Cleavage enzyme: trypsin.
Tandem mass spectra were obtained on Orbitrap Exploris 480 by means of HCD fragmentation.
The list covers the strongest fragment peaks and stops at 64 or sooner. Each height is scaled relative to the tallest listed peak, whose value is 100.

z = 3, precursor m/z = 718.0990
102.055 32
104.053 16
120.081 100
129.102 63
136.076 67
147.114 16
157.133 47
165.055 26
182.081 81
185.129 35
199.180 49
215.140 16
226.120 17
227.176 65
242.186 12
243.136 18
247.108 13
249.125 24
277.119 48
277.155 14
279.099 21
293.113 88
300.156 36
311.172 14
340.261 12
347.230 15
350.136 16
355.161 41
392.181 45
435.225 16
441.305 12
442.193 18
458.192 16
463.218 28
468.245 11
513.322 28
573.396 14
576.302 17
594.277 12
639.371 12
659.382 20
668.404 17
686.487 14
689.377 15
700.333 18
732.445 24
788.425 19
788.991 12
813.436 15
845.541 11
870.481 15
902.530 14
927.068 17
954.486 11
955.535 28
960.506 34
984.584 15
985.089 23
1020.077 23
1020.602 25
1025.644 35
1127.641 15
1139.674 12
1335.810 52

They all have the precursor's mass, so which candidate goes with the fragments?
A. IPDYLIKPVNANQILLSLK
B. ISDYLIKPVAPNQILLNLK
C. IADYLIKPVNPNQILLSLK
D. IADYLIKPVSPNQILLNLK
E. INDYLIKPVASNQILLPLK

Option C, IADYLIKPVNPNQILLSLK. Compare the matched b and y ions: 4 for A, 1 for B, 20 for C, 14 for D and 4 for E.

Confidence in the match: very strong, 99%
Marked peaks:
147.114	y1
347.230	y3
573.396	y5
686.487	y6
1025.644	y9
513.322	y9++
1139.674	y10
1335.810	y12
668.404	y12++
732.445	y13++
788.991	y14++
845.541	y15++
927.068	y16++
984.584	y17++
185.129	b2
300.156	b3
463.218	b4
576.302	b5
689.377	b6
1127.641	b10
129.102	y1-H2O
242.186	y2-H2O
157.133	a2
435.225	a4
311.172	internal PVN
340.261	internal ILL
350.136	internal ADY
392.181	internal DYL
136.076	imm Y
985.089	y17++ M+1